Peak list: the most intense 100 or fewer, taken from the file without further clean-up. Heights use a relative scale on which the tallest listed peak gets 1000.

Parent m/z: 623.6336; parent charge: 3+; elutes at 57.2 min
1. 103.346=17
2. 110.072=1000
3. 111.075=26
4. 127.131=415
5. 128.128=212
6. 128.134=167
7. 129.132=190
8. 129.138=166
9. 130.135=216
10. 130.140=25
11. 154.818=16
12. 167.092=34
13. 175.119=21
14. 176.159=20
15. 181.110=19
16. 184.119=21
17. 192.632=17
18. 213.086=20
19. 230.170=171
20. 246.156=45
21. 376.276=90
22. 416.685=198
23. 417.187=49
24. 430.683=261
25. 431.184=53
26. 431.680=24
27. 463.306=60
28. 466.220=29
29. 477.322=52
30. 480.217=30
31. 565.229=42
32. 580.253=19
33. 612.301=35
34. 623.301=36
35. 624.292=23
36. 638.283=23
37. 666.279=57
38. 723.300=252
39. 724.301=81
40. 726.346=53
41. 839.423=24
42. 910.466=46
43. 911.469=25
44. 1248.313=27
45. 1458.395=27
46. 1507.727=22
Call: [+229.1629]-C[+45.9877]GETGHVAINC[+45.9877]SK[+229.1629] (prob. 0.99)
Mods: a TMT 6/10/11-plex tag on the N-terminus, methylthio (MMTS) blocking on C1, methylthio (MMTS) blocking on C11 and a TMT 6/10/11-plex tag on K13
Chemical formula: C70[13C]8H131N19[15N]2O23S4
Calculated monoisotopic mass: 1867.8819 Da
Precursor error: -1.5 ppm
Matched intensity: 84%
Bonds covered: 10 of 12
Residues whose order the peaks leave open: C1-E3
Assignments: y1+ 376.276, y2+ 463.306, y3+ 612.301, y4+ 726.346, y5+ 839.423, y6+ 910.466, b3+ 565.229, b4+ 666.279, b5+ 723.300, b6++ 430.683, b7++ 480.217, a4+ 638.283, imm H 110.072, cleaved tag 230.170, tag reporter 127.131, tag reporter 128.128, tag reporter 128.134, tag reporter 129.132, tag reporter 129.138, tag reporter 130.135, tag reporter 130.140, imm H M+1 111.075, b6++ M+1 431.184, b5+ M+1 724.301, y6+ M+1 911.469

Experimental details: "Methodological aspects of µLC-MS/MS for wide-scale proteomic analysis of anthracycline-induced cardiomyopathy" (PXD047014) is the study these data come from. Biological source: Oryctolagus cuniculus. Conditions of this sample: strain: New Zealand White; material: left ventricular myocardium; tmt channels: daunorubicin-treated and saline control, 3 animals each. Cleaved with trypsin. Spectra were recorded on Q Exactive using HCD fragmentation.